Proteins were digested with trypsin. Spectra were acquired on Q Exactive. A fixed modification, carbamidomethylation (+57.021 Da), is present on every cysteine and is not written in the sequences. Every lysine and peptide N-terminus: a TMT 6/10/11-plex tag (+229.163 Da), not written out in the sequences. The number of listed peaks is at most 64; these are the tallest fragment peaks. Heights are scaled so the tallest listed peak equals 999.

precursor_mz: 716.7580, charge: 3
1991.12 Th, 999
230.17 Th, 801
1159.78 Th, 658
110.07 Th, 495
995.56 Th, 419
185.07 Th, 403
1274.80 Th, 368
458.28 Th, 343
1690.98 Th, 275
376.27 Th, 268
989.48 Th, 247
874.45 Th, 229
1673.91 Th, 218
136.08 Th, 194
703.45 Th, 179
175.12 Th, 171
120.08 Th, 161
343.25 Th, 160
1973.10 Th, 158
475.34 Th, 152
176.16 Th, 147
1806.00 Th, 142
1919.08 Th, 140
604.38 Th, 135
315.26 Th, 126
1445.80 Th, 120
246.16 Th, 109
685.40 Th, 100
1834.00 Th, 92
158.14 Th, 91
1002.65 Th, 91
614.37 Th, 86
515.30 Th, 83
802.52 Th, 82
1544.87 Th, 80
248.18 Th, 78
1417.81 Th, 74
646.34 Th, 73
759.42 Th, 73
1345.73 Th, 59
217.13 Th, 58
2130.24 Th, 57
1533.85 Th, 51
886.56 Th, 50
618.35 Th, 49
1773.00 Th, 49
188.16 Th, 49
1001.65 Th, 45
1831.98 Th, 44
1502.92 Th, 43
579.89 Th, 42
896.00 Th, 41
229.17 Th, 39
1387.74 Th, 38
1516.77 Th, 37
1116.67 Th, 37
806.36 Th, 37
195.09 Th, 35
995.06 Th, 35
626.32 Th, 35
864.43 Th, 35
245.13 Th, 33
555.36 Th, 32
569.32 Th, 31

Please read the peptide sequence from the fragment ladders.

Taking the precursor at m/z 716.7580 with its charge of 3+, we get a neutral mass of 2147.252 Da.

Here is the y series, read from the C-terminus and starting from water plus a proton (19.018):
y1 376.27: +357.25 = K(+229.16)
y2 475.34: +99.07 = V
y3 604.38: +129.04 = E
y4 703.45: +99.07 = V
y5 802.52: +99.07 = V
y6 1159.78: +357.26 = K(+229.16)
y7 1274.80: +115.02 = D
y9 1502.92: +228.12 = possibly D + L/I, or E + V
y11 1690.98: +188.06 = possibly G + M, or S + T
y12 1806.00: +115.02 = D
Remainder from the last y ion to MH+: 342.26 = L/I with the terminal +229.16

b ladder from the N-terminus, baseline proton = 1.007:
b1 343.25: +342.24 = L/I with the terminal +229.16
b2 458.28: +115.03 = D
b3 515.30: +57.02 = G
b4 646.34: +131.04 = M
b5 759.42: +113.08 = L/I
b6 874.45: +115.03 = D
b7 989.48: +115.03 = D
b9 1445.80: +456.32 = possibly K(+229.16) + V
b10 1544.87: +99.07 = V
b11 1673.91: +129.04 = E
b12 1773.00: +99.09 = V
Subtract the last b ion from the whole peptide (MH+, less water): 357.25 = K(+229.16)

Assigned peptide IDGMLDDKVVEVK, theoretical mass 2147.248 Da. Note that the steps do not separate L from I.

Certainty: 99%
Annotated peaks: 230.17 intact tag, 315.26 a1, 343.25 b1, 376.27 y1, 458.28 b2, 475.34 y2, 515.30 b3, 604.38 y3, 618.35 a4, 646.34 b4, 703.45 y4, 759.42 b5, 802.52 y5, 874.45 b6, 989.48 b7, 1159.78 y6, 1274.80 y7, 1417.81 a9, 1445.80 b9, 1502.92 y9, 1544.87 b10, 1673.91 b11, 1690.98 y11, 1773.00 b12, 1806.00 y12